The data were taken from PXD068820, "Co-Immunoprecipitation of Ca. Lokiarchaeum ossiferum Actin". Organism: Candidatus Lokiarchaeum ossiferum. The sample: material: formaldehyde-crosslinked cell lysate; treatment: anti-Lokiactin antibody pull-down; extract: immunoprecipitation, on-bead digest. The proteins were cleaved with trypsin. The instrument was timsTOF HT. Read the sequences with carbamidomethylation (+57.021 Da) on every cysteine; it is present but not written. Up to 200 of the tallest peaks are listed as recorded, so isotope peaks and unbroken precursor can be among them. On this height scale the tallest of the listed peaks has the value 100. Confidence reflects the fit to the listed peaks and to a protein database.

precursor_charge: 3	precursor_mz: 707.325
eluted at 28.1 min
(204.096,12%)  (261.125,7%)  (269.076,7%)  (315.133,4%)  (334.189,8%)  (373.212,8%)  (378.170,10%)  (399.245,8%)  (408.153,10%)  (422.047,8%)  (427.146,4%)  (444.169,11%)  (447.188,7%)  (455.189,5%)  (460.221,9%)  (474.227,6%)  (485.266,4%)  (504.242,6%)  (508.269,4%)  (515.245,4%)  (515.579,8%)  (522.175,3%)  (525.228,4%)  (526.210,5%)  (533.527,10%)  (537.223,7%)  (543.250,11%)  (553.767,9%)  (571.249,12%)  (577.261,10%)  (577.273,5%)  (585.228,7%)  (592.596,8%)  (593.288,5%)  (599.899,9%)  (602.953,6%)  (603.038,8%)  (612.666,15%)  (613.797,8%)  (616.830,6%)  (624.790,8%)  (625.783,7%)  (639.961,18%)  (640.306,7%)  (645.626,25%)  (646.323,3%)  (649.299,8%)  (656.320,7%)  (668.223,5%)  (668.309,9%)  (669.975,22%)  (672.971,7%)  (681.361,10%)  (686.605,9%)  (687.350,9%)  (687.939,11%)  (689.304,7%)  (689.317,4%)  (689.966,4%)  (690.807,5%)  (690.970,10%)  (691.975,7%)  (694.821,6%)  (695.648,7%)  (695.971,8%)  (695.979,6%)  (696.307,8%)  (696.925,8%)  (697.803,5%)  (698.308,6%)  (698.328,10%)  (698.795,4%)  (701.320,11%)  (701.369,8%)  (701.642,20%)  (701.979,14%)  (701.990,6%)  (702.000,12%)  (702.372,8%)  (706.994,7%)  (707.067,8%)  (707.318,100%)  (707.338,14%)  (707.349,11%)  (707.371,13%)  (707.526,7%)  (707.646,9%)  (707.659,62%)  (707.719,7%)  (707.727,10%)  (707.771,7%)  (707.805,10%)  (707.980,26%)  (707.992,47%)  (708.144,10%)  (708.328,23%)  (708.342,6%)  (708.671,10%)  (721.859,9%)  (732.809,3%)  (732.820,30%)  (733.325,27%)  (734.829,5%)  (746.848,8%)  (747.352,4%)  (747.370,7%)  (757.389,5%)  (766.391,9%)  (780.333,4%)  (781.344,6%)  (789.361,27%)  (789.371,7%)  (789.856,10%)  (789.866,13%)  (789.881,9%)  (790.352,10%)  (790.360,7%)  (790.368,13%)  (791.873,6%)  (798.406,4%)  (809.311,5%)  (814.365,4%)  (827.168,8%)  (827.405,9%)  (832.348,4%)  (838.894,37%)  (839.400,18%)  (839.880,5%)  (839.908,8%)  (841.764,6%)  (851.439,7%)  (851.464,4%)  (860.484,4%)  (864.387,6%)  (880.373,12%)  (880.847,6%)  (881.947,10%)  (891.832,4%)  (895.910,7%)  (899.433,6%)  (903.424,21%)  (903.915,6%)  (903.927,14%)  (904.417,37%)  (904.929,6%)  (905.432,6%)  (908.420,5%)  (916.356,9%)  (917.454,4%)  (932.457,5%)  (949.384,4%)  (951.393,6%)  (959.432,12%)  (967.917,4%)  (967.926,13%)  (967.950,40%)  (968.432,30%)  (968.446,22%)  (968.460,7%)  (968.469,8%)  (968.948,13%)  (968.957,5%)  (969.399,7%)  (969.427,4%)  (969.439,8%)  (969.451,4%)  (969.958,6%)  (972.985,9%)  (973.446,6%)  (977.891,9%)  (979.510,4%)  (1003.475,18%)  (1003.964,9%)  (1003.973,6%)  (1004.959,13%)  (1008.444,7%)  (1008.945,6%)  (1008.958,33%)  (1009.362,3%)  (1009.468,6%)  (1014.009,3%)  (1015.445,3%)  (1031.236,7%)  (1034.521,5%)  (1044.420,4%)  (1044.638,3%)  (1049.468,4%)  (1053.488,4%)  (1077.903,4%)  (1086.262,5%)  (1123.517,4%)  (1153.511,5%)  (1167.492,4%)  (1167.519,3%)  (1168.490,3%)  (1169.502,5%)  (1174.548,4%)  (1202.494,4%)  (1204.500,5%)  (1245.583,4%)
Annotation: 624.790: y9++ | 689.304: y10++ +E | 732.820: y11++ +S | 789.361: y12++ +L | 838.894: y13++ +V | 903.424: y14++ +E | 967.950: y15++ +E | 645.626: y15+++ | 1003.475: y16++ +A | 315.133: b3 +NAE | 444.169: b4 +E | 543.250: b5 +V | 656.320: b6 +L | 959.432: y15-NH3++ | 427.146: b4-NH3 | 525.228: b5-H2O | 526.210: b5-NH3 | 515.245: a5 | 701.320: precursor-H2O+++ | 701.642: precursor-NH3+++ | 707.318: precursor+++ | 701.979: precursor-NH3+++ 13C | 733.325: y11++ 13C | 789.856: y12++ 13C | 789.866: y12++ 13C | 790.352: y12++ 13C2 | 839.400: y13++ 13C | 839.908: y13++ 13C2 | 903.927: y14++ 13C | 968.446: y15++ 13C | 968.460: y15++ 13C | 968.948: y15++ 13C2 | 968.957: y15++ 13C2 | 1003.973: y16++ 13C
Proposed peptide: NAEEVLSERETEYHEER
Reliability: 99%
Mods: none
Chemical formula: C87H134N26O36
Cleavages seen: 8 of 16
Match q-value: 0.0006